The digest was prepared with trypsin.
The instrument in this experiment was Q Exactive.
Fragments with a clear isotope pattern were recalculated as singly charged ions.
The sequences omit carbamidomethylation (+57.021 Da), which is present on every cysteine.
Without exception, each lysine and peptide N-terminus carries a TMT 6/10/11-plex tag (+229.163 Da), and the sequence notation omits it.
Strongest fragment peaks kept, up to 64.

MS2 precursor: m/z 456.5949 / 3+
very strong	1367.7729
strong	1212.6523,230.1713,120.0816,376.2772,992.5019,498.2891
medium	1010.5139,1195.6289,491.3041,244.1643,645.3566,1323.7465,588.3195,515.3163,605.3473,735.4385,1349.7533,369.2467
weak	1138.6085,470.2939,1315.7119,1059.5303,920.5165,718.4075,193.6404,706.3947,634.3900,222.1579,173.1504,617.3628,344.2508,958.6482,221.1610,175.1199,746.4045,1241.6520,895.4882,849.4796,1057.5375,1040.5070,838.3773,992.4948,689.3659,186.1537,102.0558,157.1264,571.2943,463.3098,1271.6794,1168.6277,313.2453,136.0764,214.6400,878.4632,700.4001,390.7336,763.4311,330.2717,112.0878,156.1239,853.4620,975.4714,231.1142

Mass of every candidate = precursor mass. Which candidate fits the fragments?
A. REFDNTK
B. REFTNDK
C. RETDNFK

Option B. Series b and y, matched ions: 6 for A, 9 for B and 5 for C.

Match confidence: confident
Peak annotations:
m/z 376.2772: y1 +K
m/z 491.3041: y2 +D
m/z 605.3473: y3 +N
m/z 706.3947: y4 +T
m/z 853.4620: y5 +F
m/z 193.6404: b1(2+) +R
m/z 515.3163: b2 +E
m/z 763.4311: b4 +FT
m/z 992.5019: b6 +ND
m/z 588.3195: y3-NH3
m/z 689.3659: y4-NH3
m/z 498.2891: b2-NH3
m/z 645.3566: b3-NH3
m/z 746.4045: b4-NH3
m/z 975.4714: b6-NH3
m/z 634.3900: a3
m/z 735.4385: a4
m/z 1367.7729: prec
m/z 102.0558: imm. E
m/z 112.0878: imm. R-NH3
m/z 120.0816: imm. F
m/z 230.1713: whole tag